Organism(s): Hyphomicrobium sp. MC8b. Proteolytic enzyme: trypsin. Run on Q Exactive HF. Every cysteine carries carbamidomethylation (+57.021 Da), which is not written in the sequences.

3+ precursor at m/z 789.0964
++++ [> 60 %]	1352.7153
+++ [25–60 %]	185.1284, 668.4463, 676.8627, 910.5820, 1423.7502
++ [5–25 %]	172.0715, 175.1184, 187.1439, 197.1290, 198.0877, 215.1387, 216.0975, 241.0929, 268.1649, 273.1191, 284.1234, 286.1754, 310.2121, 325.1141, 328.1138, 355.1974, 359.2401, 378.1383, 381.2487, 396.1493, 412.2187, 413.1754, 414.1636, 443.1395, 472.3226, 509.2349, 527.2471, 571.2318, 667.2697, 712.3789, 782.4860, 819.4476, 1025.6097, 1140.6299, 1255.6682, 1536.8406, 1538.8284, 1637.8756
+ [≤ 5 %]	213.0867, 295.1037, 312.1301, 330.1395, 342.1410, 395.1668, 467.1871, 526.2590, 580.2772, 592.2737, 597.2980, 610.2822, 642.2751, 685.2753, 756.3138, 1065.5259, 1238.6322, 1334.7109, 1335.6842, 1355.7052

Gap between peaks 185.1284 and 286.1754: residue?
The spacing comes out at 101.0470. That corresponds to threonine (T), residue mass 101.0477.

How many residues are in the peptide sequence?
The peptide has 23 residues.

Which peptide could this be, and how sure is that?
AITNGSAITIAPDDDKNPVIALR, 99%

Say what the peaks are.
1352.7153 (y12); 1423.7502 (y13); 668.4463 (y6); 185.1284 (b2); 910.5820 (y8); 676.8627 (y12++); 782.4860 (y7); 712.3789 (y13++); 286.1754 (b3); 215.1387 (int(IT)); 1140.6299 (y10); 1025.6097 (y9); 1637.8756 (y15); 359.2401 (y3); 1536.8406 (y14); 187.1439 (int(IT-CO)); 1255.6682 (y11); 175.1184 (y1); 216.0975 (int(TN)); 268.1649 (b3-H2O); 443.1395 (int(PDDD)); 198.0877 (int(TN-H2O)); 310.2121 (int(PVI)); 819.4476 (y15++); 273.1191 (int(TNG)); 571.2318 (int(PDDDK)); 197.1290 (int(PV)); 527.2471 (b6-NH3); 472.3226 (y4); 328.1138 (int(PDD)); 172.0715 (int(NG)); 381.2487 (int(PVIA)); 284.1234 (int(APD)); 330.1395 (int(NGSA)); 526.2590 (b6-H2O); 685.2753 (int(PDDDKN)); 213.0867 (int(PD)); 597.2980 (b7-H2O); 1335.6842 (y12-NH3); 1238.6322 (y11-NH3); 1334.7109 (y12-H2O)

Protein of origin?
DNA-directed RNA polymerase subunit omega (rpoZ, N0BDF4, Hyphomicrobium denitrificans), residues 29 to 51.

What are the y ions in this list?
y1, y3, y4, y6, y7, y8, y9, y10, y11, y12, y13, y14 and y15.